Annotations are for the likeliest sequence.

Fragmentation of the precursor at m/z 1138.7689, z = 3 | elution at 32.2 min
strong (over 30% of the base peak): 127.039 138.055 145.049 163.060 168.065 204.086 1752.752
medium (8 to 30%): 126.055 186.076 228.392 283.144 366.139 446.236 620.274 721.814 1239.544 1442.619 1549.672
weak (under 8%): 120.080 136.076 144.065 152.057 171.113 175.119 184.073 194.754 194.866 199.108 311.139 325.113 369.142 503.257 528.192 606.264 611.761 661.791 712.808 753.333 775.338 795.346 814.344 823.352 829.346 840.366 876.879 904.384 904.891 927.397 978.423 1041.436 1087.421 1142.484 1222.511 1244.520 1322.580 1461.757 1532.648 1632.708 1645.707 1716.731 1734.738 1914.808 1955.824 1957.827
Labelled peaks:
ion	m/z
y1 +R	175.119
y4 +PSS	446.236
y5 +C[+57.0215]	606.264
y6 +F	753.333
y7 +S	840.366
y8 +S	927.397
y9 +N	1041.436
y10 +T	1142.484
y11 +P	1239.544
y11 2+	620.274
b2 +YF	311.139
y11-NH3	1222.511
y11-NH3 2+	611.761
b9-NH3	1087.421
a2	283.144
oxonium HexNAc fragment	138.055
oxonium HexNAc fragment	144.065
oxonium HexNAc-2H2O	168.065
oxonium HexNAc-H2O	186.076
oxonium HexNAc	204.086
oxonium HexHexNAc	366.139
oxonium Hex2HexNAc	528.192
Y0 2+	775.338
Y1 2+	876.879
Y2 2+	978.423
Y0	1549.672
Y1	1752.752
Y2	1955.824
PT-CO internal	171.113
PT internal	199.108
imm(F)	120.080
imm(Y)	136.076
Candidate: YFPTN[+1864.6342]SSFC[+57.0215]PSSR
Confidence in the match: highly likely, 90%
Mods: an N-glycan of composition HexNAc2Hex9 on N5 and carbamidomethylation on C9 | Formula: C138H212N20O77S | Theoretical neutral mass: 3413.3009 Da | Bonds covered: 9 of 12 | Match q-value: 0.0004 | Neutral mass: 3413.285 Da

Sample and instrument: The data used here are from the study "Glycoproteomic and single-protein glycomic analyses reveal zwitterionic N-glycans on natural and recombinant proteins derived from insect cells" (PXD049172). Species in the dataset: Spodoptera frugiperda and Trichoplusia ni. Experimental condition: strain: Sf9; material: whole cell lysate; medium: IPL-41 medium without additives; time: 4 days; extract: tryptic glycopeptides, IP-HILIC enriched; fraction: IP-HILIC fraction 37. Protease for the digest: trypsin. Note that the instrument was Orbitrap Exploris 480.